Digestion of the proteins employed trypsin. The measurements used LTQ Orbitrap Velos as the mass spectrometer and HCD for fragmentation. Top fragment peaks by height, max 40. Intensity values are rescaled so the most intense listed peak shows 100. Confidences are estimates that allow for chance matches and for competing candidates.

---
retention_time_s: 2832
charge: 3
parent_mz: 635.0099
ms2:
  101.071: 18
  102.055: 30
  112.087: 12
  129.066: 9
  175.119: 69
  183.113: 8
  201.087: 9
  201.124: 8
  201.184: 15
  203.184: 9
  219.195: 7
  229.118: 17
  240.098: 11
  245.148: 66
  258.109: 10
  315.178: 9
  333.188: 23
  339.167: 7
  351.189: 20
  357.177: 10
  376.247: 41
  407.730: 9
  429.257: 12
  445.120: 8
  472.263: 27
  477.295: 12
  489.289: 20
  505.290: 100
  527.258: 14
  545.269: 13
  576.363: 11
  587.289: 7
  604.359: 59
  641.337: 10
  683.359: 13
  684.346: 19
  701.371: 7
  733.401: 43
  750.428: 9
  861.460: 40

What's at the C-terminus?
R, arginine.

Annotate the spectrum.
101.071 [immonium Q]; 102.055 [immonium E]; 112.087 [immonium R-NH3]; 175.119 [y1]; 201.124 [internal EV-CO]; 229.118 [internal EV]; 240.098 [internal EQ-H2O]; 245.148 [y4^2]; 258.109 [internal EQ]; 315.178 [internal GTR]; 339.167 [internal VEQ-H2O]; 351.189 [y6^2]; 357.177 [internal VEQ]; 376.247 [b1]; 407.730 [y7^2]; 477.295 [a2]; 489.289 [y4]; 505.290 [b2]; 527.258 [internal PDGTR]; 576.363 [a3]; 587.289 [y5-NH3]; 604.359 [b3]; 641.337 [y11-H2O^2]; 683.359 [y6-H2O]; 684.346 [y6-NH3]; 701.371 [y6]; 733.401 [b4]; 861.460 [b5]

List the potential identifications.
1. [iTRAQ8plex]-AEVEQVELPDGTRR | near certain

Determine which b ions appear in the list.
b1, b2, b3, b4 and b5.

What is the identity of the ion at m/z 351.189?
The peak at m/z 351.189 is y6^2: the last 6 residues (PDGTRR), charge 2+.

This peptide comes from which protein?
RNA binding motif protein 28 (Rbm28, D4A5K7, Rattus norvegicus), residues 628 to 641; number of other genes with the same peptide: 1.